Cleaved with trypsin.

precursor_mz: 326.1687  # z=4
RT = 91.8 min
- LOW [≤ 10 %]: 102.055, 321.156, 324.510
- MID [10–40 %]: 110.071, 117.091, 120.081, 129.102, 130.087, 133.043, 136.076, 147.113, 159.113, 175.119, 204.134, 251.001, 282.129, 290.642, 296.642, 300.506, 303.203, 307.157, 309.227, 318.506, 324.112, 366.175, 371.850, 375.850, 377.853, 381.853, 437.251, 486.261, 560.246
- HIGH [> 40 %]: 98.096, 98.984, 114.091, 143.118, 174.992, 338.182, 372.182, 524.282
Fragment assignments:
y2	338.182
y4	524.282
y1	175.119
y3	437.251
imm H	110.071
y7(2+)	486.261
imm Y	136.076
imm C(cam)	133.043
y2-NH3	321.156
y7(3+)	324.510
What it could be:
1) IC(+57.02)GRPH(+57.02)SVYR | 60%
2) (+57.02)-IC(+57.02)GRPHSVYR | 25%
The peaks do not settle the modification site.
Protein match: Small ribosomal subunit protein uS14 (rpsZ, P56021); Location: 26-35; Protein's organism: Helicobacter pylori